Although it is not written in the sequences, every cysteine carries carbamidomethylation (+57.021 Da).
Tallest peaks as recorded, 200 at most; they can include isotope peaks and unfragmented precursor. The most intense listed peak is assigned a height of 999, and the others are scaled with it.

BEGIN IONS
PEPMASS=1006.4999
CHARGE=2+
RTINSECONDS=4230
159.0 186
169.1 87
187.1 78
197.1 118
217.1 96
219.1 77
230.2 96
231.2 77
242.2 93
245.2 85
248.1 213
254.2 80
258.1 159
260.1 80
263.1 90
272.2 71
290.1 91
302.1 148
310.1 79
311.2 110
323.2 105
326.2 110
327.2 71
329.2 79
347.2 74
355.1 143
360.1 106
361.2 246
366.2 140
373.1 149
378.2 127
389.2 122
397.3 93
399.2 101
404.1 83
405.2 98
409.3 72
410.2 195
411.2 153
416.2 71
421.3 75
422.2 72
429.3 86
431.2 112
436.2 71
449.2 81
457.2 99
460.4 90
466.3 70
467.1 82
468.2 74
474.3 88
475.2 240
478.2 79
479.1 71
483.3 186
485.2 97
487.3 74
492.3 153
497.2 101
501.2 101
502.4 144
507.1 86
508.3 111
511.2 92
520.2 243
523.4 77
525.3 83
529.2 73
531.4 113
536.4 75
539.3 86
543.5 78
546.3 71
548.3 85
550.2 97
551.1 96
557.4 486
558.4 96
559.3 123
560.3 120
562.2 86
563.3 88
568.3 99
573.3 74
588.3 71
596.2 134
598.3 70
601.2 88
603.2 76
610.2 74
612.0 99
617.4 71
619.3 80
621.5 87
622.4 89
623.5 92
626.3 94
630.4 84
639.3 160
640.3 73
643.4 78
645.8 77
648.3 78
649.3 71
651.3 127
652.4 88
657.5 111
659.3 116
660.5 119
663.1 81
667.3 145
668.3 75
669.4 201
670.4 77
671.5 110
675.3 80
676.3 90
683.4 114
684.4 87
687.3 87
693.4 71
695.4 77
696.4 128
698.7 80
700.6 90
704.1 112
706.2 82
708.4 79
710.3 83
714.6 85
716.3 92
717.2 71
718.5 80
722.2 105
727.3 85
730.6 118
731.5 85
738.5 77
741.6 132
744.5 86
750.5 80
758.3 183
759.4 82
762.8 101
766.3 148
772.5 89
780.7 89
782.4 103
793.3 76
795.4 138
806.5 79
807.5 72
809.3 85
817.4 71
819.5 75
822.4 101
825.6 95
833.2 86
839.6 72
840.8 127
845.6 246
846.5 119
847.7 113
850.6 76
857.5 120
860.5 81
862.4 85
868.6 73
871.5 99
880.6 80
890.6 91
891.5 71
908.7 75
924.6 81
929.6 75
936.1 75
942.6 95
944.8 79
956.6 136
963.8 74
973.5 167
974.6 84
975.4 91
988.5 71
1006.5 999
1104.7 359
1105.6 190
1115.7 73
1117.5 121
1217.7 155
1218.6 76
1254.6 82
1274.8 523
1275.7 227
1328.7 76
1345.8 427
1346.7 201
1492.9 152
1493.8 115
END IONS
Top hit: AADDFFAGLMQSSNPVITK
Confidence: very strong
Next best: none found
Modifications: none
Formula: C89H138N22O29S
Backbone bonds with an ion: 15 of 18
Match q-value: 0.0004
Protein match: Uncharacterized protein (Tb09.211.1880, Q38DW6)
Location: 30-48
Protein's organism: Trypanosoma brucei
Neutral mass: 2010.985 Da
Residues whose order the peaks leave open: A1-D3, T18-K19
Explained peaks:
ion	m/z
y12+	1274.8
y5+	557.4
y13+	1345.8
y10+	1104.7
y8+	845.6
y3+	361.2
b5+	520.2
y12+ M+1	1275.7
y2+	248.1
y13+ M+1	1346.7
y10+ M+1	1105.6
y7+	758.3
y9+	973.5
a6+	639.3
b3+	258.1
y11+	1217.7
a5+	492.3
y14+	1492.9
b4+	373.1
b6+	667.3
b4-H2O+	355.1
b8+	795.4
y8+ M+1	846.5
y14+ M+1	1493.8
y6+	671.5
a3+ or y2-H2O+	230.2
y5+ M+1	558.4
y4+	460.4
y9+ M+1	974.6
a7+	710.3
b12+	1254.6
y7+ M+1	759.4
b7+	738.5
y11+ M+1	1218.6
b6+ M+1	668.3

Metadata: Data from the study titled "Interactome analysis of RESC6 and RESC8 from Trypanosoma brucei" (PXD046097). The sample was taken from Trypanosoma brucei. The study asks how the organizer protein RESC14 shapes protein interactions within the RNA editing substrate binding complex in Trypanosoma brucei mitochondria. RESC6 and RESC8 were TurboID-tagged in a RESC14 RNAi background, biotinylated mitochondrial proteins were pulled down with streptavidin, and the parental 29-13 cells served as the negative control. The sample: strain: procyclic form 29-13; material: mitochondrial extract; extract: streptavidin pulldown of biotinylated proteins; genotype: RESC8-TurboID, RESC14 RNAi. The enzyme used for digestion was trypsin. Spectra from Orbitrap Fusion Lumos, fragmentation method HCD. The fragment scans are low resolution (about ±0.5 m/z).